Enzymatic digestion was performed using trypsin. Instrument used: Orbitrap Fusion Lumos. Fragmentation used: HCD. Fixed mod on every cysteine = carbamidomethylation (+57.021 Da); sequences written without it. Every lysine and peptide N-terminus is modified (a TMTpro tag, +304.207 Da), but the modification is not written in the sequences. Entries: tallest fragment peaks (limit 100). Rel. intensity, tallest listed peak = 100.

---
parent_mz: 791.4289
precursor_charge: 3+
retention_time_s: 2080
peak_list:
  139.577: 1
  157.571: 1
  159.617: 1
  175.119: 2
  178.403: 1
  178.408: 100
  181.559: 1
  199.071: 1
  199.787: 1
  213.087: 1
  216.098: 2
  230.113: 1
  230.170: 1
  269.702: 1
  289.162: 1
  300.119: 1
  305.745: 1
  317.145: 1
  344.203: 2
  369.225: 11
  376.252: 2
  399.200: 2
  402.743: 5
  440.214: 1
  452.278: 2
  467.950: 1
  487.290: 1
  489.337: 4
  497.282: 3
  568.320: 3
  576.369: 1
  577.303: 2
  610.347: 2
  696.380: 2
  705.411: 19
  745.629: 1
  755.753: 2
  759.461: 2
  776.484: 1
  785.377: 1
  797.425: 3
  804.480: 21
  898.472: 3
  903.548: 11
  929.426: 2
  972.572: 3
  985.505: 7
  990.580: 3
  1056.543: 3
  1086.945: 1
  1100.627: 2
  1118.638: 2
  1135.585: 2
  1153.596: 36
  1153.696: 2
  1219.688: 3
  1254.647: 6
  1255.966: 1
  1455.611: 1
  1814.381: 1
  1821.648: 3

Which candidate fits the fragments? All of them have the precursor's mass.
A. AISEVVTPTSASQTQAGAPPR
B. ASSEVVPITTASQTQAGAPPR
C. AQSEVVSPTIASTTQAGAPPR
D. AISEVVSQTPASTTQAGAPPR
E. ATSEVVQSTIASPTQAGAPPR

Candidate D.

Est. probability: 0.99
Matched peaks: 175.119 is y(1), 216.098 is internal SQ, 230.113 is internal QT, 317.145 is internal SQT, 369.225 is y(3), 376.252 is b(1), 489.337 is b(2), 497.282 is y(5), 568.320 is y(6), 576.369 is b(3), 577.303 is y(12)^2, 696.380 is y(7), 705.411 is b(4), 776.484 is a(5), 797.425 is y(8), 804.480 is b(5), 898.472 is y(9), 903.548 is b(6), 972.572 is b(7)-18, 985.505 is y(10), 990.580 is b(7), 1056.543 is y(11), 1100.627 is b(8)-18, 1118.638 is b(8), 1135.585 is y(12)-18, 1153.596 is y(12), 1219.688 is b(9), 1254.647 is y(13)